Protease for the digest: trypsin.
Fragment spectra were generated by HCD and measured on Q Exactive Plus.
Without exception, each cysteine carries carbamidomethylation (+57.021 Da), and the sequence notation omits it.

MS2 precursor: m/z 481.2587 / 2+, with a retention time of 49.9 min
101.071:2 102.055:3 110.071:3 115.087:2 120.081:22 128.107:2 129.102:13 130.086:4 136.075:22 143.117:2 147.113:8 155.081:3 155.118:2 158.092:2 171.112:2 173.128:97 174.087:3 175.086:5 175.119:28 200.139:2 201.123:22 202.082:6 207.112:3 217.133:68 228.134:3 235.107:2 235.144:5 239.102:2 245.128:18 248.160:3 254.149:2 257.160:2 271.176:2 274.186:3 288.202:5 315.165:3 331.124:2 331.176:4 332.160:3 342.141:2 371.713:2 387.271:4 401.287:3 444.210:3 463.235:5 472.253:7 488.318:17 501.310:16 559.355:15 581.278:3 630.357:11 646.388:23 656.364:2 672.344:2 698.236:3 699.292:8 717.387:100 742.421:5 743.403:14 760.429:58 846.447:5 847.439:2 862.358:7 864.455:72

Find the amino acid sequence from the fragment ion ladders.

A neutral mass of 960.503 Da follows from the precursor at m/z 481.2587 with charge 2+.

Series: y; read from: C-terminus; start: water plus a proton (19.018):
y1 175.119: +156.101 = R
y2 274.186: +99.067 = V
y3 387.271: +113.085 = L/I
y4 501.310: +114.039 = N
y5 630.357: +129.047 = E
y6 717.387: +87.030 = S
y7 864.455: +147.068 = F
Gap from the last y ion to MH+: 97.06 = P

b ladder (N-terminus first), start = proton (1.007):
b2 245.128: +244.121 = a mass that would fit F + P, or L/I + M
b3 332.160: +87.032 = S

Assigned peptide PFSENLVR, theoretical mass 960.503 Da. The mass differences alone cannot distinguish L from I.

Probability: 0.99
Assigned peaks: {"175.119": "y1", "274.186": "y2", "387.271": "y3", "501.310": "y4", "630.357": "y5", "717.387": "y6", "864.455": "y7", "245.128": "b2", "332.160": "b3", "158.092": "y1-NH3", "257.160": "y2-NH3", "846.447": "y7-H2O", "217.133": "a2", "472.253": "prec-H2O^2", "200.139": "internal NL-CO", "207.112": "internal FS-CO", "228.134": "internal NL", "235.107": "internal FS", "331.124": "internal SEN", "444.210": "internal SENL", "102.055": "imm(E)", "120.081": "imm(F)"}